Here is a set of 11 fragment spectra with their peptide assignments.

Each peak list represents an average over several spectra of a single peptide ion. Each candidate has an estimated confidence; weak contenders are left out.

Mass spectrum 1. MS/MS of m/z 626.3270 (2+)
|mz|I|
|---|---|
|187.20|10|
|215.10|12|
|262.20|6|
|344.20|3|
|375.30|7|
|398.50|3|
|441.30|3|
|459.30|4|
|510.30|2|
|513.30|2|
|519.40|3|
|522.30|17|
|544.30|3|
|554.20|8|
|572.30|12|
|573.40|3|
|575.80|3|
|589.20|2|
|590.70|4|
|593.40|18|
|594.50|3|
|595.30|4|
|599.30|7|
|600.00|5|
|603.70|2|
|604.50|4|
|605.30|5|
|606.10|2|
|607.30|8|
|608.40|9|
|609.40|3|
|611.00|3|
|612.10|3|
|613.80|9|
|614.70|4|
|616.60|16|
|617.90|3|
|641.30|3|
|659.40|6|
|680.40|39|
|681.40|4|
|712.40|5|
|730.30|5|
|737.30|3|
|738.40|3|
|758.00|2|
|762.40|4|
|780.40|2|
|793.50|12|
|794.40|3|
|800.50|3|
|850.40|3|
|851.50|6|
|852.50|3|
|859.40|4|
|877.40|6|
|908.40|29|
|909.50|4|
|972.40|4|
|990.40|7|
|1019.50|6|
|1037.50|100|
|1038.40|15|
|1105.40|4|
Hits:
* TLEDLSAFIDK	confident, 99%
Modifications: none; Molecular formula: C56H90N12O20; Calculated monoisotopic mass: 1250.6394 Da; Source protein: Putative protein disulfide-isomerase C1F5.02 (SPAC1F5.02, Q10057); Taxon: Schizosaccharomyces pombe
Assigned peaks:
a2: 187.20
b2: 215.10
y2: 262.20
b3: 344.20
y3: 375.30
b4-H2O: 441.30
b4: 459.30
y4: 522.30
b5-H2O: 554.20
b5: 572.30
b5 M+1: 573.40
y5: 593.40
y5 M+1: 594.50
b6-H2O: 641.30
b6: 659.40
y6: 680.40
y6 M+1: 681.40
b7-H2O: 712.40
b7: 730.30
y7: 793.50
y7 M+1: 794.40
b8-H2O: 859.40
b8: 877.40
y8: 908.40
y8 M+1: 909.50
b9: 990.40
y9-H2O: 1019.50
y9: 1037.50
y9 M+1: 1038.40
b10: 1105.40

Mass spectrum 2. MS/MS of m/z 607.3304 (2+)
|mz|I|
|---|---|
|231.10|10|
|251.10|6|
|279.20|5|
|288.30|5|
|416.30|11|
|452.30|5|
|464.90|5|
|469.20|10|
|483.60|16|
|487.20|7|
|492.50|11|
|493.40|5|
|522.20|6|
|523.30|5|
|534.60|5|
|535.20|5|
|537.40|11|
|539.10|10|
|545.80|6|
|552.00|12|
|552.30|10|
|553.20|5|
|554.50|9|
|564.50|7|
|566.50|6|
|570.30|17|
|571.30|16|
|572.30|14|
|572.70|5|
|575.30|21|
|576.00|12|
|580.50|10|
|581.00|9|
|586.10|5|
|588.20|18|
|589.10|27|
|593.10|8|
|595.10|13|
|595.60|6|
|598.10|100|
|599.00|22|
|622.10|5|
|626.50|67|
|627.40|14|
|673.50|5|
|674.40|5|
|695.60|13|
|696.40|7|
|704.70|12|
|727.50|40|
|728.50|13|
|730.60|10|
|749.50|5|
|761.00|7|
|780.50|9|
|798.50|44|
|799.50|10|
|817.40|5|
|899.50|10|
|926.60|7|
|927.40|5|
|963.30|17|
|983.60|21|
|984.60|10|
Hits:
* TEGQATPLQLR	confident, 99%
Modifications: none; Molecular formula: C51H88N16O18; Calculated monoisotopic mass: 1212.6463 Da; Source protein: Calcium-transporting ATPase 2 (pmc1, Q9HDW7); Taxon: Schizosaccharomyces pombe
Assigned peaks:
b2: 231.10
y3 or b4: 416.30
b5-H2O: 469.20
b5: 487.20
y9(2+): 492.50
b6-H2O: 570.30
b6: 588.20
prec-H2O(2+): 598.10
y5: 626.50
y5 M+1: 627.40
y6: 727.50
y6 M+1: 728.50
y7-H2O or b8-H2O: 780.50
y7: 798.50
y7 M+1: 799.50
y9: 983.60
y9 M+1: 984.60

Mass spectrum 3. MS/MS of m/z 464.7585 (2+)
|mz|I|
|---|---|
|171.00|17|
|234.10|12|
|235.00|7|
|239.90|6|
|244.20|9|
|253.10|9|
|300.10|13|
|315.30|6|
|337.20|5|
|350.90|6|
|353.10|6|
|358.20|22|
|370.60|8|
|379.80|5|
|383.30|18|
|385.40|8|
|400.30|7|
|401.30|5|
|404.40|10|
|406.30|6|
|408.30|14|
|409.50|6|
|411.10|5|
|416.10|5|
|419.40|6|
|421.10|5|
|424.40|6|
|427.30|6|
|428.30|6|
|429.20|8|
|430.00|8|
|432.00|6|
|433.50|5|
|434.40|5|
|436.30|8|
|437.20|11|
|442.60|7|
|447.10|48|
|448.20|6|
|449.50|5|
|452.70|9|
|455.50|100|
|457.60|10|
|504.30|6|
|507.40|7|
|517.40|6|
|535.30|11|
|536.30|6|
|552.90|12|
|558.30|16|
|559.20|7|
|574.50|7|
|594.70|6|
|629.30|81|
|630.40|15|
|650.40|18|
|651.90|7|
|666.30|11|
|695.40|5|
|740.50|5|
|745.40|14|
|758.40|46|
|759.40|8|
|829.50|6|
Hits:
* VAEPQGLSK	confident, 98%
Modifications: none; Molecular formula: C40H69N11O14; Calculated monoisotopic mass: 927.5025 Da; Source protein: Protein transport protein use1 (use1, O13785); Taxon: Schizosaccharomyces pombe
Assigned peaks:
b2: 171.00
y2: 234.10
b3: 300.10
prec-H2O(2+): 455.50
y6: 629.30
y6 M+1: 630.40
b7: 695.40
y7: 758.40
y7 M+1: 759.40

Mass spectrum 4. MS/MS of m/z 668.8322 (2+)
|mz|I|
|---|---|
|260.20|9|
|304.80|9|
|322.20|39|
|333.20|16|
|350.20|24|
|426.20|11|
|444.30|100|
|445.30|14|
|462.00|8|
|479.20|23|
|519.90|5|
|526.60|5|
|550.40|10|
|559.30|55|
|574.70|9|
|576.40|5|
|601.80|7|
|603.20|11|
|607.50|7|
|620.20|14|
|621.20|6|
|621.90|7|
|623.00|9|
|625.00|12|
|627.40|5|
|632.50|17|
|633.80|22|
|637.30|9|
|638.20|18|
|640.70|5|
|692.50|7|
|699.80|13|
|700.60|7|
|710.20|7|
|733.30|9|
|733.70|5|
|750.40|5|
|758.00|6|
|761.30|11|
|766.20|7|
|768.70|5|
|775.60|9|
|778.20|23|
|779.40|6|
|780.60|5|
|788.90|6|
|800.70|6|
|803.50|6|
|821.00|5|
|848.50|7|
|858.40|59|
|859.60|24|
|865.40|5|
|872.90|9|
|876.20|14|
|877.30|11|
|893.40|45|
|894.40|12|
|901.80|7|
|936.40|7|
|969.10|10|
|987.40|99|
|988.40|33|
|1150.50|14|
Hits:
* WYEWIDPSIK	confident, 99%
Modifications: none; Molecular formula: C66H89N13O17; Calculated monoisotopic mass: 1335.6499 Da; Source protein: Pre-mRNA-splicing factor cdc5 (cdc5, P39964); Taxon: Schizosaccharomyces pombe
Assigned peaks:
y2: 260.20
a2: 322.20
b2: 350.20
y4-H2O: 426.20
y4: 444.30
y4 M+1: 445.30
b3: 479.20
y5: 559.30
a4: 637.30
a5: 750.40
b5: 778.20
y7: 858.40
y7 M+1: 859.60
a6: 865.40
b6: 893.40
b6 M+1: 894.40
y8: 987.40
y8 M+1: 988.40
y9: 1150.50

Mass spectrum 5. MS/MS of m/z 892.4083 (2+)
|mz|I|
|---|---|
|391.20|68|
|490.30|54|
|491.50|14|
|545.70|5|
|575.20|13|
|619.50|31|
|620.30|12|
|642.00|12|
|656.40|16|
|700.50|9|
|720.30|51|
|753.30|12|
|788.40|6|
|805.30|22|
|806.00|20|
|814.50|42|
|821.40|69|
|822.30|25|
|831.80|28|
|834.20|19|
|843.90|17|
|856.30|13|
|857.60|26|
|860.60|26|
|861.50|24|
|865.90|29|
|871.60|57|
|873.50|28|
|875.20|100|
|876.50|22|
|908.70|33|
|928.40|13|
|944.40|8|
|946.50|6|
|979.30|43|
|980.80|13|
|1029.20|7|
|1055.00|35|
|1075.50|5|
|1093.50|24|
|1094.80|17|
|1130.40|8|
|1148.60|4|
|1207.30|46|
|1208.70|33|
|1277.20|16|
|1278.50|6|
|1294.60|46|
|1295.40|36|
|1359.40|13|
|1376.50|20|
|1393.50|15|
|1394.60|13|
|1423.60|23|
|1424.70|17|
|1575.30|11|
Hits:
* VGGFESNNSATTEVSER	confident, 99%
Modifications: none; Molecular formula: C72H114N22O31; Calculated monoisotopic mass: 1782.8020 Da; Source protein: Pre-mRNA-splicing factor cwf24 (cwf24, Q9P6R8); Taxon: Schizosaccharomyces pombe
Assigned peaks:
y3: 391.20
y4 or b5: 490.30
y5: 619.50
y6: 720.30
b8-NH3: 788.40
b8: 805.30
y15(2+): 814.50
y7: 821.40
y7 M+1: 822.30
b10-NH3: 946.50
y9: 979.30
y10-H2O: 1075.50
y10: 1093.50
b12-NH3: 1148.60
y12: 1294.60
y12 M+1: 1295.40
b14-NH3: 1376.50
b14: 1393.50
b14 M+1: 1394.60
y13: 1423.60
y13 M+1: 1424.70

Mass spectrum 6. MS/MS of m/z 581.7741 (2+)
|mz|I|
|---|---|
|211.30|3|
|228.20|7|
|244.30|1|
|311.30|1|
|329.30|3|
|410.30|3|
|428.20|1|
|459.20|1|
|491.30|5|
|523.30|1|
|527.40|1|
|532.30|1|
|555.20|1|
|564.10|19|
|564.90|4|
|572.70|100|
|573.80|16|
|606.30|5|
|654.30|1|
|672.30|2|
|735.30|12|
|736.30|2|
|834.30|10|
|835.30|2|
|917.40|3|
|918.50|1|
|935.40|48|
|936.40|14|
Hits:
* VQTVEDC[+57.0215]SPK	confident, 99%
Modifications: carbamidomethylation on C7; Molecular formula: C47H79N13O19S; Calculated monoisotopic mass: 1161.5336 Da; Source protein: DNA-directed RNA polymerase II subunit RPB11 (rpb11, P87123); Taxon: Schizosaccharomyces pombe
Assigned peaks:
b2-NH3: 211.30
b2: 228.20
b3: 329.30
b4-H2O: 410.30
y4: 491.30
prec-H2O(2+): 572.70
y5: 606.30
b6-H2O: 654.30
b6: 672.30
y6: 735.30
y6 M+1: 736.30
y7: 834.30
y7 M+1: 835.30
y8-H2O: 917.40
y8: 935.40
y8 M+1: 936.40

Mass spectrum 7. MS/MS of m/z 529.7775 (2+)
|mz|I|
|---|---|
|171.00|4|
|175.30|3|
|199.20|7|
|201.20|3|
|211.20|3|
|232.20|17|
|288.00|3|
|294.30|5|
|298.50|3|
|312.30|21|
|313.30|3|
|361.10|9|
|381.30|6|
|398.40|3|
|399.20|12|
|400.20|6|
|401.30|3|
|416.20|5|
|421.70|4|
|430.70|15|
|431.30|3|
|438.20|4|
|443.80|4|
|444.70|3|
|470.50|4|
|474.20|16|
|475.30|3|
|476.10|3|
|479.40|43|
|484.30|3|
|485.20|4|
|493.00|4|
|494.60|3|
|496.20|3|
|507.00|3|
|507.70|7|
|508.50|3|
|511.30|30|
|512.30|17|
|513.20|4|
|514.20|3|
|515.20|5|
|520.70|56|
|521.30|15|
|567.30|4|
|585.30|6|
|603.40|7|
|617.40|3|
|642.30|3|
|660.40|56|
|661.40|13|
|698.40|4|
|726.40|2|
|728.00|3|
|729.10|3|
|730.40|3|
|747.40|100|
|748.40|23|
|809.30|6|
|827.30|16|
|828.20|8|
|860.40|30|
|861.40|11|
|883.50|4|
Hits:
* TPISGELEGR	confident, 99%
Modifications: none; Molecular formula: C44H75N13O17; Calculated monoisotopic mass: 1057.5404 Da; Source protein: Pre-mRNA-splicing factor cdc5 (cdc5, P39964); Taxon: Schizosaccharomyces pombe
Assigned peaks:
y1: 175.30
b2: 199.20
y2: 232.20
b3-H2O: 294.30
b3: 312.30
y3: 361.10
b4-H2O: 381.30
b4: 399.20
y8(2+): 430.70
b5-H2O: 438.20
y4: 474.20
y4 M+1: 475.30
y9(2+): 479.40
prec-H2O(2+): 520.70
b6-H2O: 567.30
y5: 603.40
y6-H2O: 642.30
y6: 660.40
y6 M+1: 661.40
b7: 698.40
y7-NH3: 730.40
y7: 747.40
y7 M+1: 748.40
b8: 827.30
b8 M+1: 828.20
y8: 860.40
y8 M+1: 861.40

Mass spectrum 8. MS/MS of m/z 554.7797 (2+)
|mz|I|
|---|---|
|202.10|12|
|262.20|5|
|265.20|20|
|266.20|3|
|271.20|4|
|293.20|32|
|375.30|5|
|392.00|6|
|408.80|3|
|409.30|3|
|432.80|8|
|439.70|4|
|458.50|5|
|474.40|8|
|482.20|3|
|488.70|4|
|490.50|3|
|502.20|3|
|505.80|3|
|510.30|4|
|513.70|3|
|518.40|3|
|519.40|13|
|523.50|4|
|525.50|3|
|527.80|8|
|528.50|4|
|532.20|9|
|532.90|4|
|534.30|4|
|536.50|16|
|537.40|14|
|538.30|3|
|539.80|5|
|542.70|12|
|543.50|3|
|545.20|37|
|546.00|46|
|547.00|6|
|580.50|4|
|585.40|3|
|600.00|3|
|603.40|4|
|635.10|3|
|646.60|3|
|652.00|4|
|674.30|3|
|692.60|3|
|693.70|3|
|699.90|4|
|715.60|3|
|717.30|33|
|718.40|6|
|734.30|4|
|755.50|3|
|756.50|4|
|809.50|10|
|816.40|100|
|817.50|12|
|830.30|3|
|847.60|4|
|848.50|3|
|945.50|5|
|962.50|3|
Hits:
* YEVNEVIDK	confident, 99%
Modifications: none; Molecular formula: C49H77N11O18; Calculated monoisotopic mass: 1107.5448 Da; Source protein: Uncharacterized protein C21C3.14c (SPBC21C3.14c, Q9P7L0); Taxon: Schizosaccharomyces pombe
Assigned peaks:
y2: 262.20
a2: 265.20
b2: 293.20
y3: 375.30
y4: 474.40
prec-H2O(2+): 546.00
y5-H2O: 585.40
y5: 603.40
y6: 717.30
y6 M+1: 718.40
b6: 734.30
y7: 816.40
y7 M+1: 817.50
b7: 847.60
b7 M+1: 848.50
b8: 962.50

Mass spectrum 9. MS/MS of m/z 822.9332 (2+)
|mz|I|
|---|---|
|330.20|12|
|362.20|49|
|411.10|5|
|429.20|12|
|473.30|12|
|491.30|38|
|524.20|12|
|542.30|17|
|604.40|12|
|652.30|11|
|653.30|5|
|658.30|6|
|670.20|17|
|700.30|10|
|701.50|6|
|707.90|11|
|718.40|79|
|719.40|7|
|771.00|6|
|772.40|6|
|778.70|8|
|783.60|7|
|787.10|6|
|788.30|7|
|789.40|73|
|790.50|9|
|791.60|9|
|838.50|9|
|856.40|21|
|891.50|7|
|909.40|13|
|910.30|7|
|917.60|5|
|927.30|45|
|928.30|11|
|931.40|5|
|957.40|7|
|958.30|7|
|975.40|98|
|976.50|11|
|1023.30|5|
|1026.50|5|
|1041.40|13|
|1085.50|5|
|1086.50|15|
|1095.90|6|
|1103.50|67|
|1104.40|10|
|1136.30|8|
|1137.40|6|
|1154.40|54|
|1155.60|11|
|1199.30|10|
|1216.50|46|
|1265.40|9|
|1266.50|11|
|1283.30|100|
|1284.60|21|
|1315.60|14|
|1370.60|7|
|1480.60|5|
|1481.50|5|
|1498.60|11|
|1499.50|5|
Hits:
* TEVVLQWANIESQK	confident, 99%
Modifications: none; Molecular formula: C73H117N19O24; Calculated monoisotopic mass: 1643.8519 Da; Source protein: Putative lysine N-acyltransferase C17G9.06c (SPBC17G9.06c, Q9UUE3); Taxon: Schizosaccharomyces pombe
Assigned peaks:
b3: 330.20
y3: 362.20
b4-H2O: 411.10
b4: 429.20
y4-H2O: 473.30
y4: 491.30
b5-H2O: 524.20
b5: 542.30
y5: 604.40
b6-H2O: 652.30
y11(2+): 658.30
b6: 670.20
y6-H2O: 700.30
y12(2+): 707.90
y6: 718.40
y6 M+1: 719.40
y7: 789.40
y7 M+1: 790.50
b7-H2O: 838.50
b7: 856.40
b8-H2O: 909.40
b8: 927.30
b8 M+1: 928.30
y8-H2O: 957.40
y8-NH3: 958.30
y8: 975.40
y8 M+1: 976.50
b9-H2O: 1023.30
b9: 1041.40
y9-H2O: 1085.50
y9-NH3: 1086.50
y9: 1103.50
y9 M+1: 1104.40
b10: 1154.40
b10 M+1: 1155.60
y10: 1216.50
b11-NH3: 1266.50
y11: 1315.60
b12: 1370.60
b13-H2O: 1480.60
b13: 1498.60
b13 M+1: 1499.50

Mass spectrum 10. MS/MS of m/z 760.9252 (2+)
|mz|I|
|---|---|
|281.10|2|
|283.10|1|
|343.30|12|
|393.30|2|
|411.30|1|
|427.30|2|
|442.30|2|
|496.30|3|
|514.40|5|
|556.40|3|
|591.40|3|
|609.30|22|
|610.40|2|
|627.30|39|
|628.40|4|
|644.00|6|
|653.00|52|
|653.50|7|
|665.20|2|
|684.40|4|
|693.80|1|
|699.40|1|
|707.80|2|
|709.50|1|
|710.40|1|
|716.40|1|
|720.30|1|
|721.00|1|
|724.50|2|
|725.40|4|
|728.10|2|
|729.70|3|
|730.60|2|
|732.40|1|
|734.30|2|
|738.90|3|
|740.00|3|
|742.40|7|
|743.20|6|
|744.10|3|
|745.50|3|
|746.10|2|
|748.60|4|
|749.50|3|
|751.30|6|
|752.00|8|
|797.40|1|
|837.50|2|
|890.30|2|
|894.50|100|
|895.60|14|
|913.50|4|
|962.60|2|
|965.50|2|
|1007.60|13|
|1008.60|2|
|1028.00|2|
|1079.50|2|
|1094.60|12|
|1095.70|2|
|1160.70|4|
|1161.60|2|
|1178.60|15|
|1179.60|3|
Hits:
* TDPLSLPIQNVPAR	confident, 99%
Modifications: none; Molecular formula: C67H113N19O21; Calculated monoisotopic mass: 1519.8358 Da; Source protein: Signal recognition particle sec65 subunit (sec65, O94407); Taxon: Schizosaccharomyces pombe
Assigned peaks:
y3: 343.30
b4: 427.30
y4: 442.30
b5-H2O: 496.30
b5: 514.40
y5: 556.40
b6-H2O: 609.30
b6-H2O M+1: 610.40
b6: 627.30
b6 M+1: 628.40
y12(2+): 653.00
y6: 684.40
b7: 724.50
prec-H2O(2+): 752.00
b8: 837.50
y8: 894.50
y8 M+1: 895.60
b9: 965.50
y9: 1007.60
y9 M+1: 1008.60
y10: 1094.60
y10 M+1: 1095.70
b11-H2O: 1160.70
b11: 1178.60
b11 M+1: 1179.60

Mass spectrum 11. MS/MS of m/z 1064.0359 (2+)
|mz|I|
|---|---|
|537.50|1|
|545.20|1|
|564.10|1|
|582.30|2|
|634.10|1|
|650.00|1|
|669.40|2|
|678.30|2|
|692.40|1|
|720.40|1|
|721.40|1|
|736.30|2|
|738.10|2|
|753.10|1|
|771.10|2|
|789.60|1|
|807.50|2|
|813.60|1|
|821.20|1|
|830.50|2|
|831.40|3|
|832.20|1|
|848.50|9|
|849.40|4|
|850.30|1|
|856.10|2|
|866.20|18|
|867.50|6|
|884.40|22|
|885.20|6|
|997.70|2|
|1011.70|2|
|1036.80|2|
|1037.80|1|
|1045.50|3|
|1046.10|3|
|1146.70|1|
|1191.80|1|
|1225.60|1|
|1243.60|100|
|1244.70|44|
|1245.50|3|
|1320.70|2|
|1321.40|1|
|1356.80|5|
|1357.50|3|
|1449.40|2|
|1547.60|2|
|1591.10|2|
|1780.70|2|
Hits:
* YASSQSFIPPLEEPSFTVK	probable, 90%
Modifications: none; Molecular formula: C99H147N21O31; Calculated monoisotopic mass: 2126.0572 Da; Source protein: Nuclear protein localization protein 4 (npl4, Q9P780); Taxon: Schizosaccharomyces pombe
Assigned peaks:
y6: 678.30
y7: 807.50
b8-H2O: 866.20
b8-NH3: 867.50
b8: 884.40
y11: 1243.60
y11 M+1: 1244.70
y12: 1356.80

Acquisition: organism=Schizosaccharomyces pombe. Fragmentation = CID. Fragment tolerance: 0.5 m/z.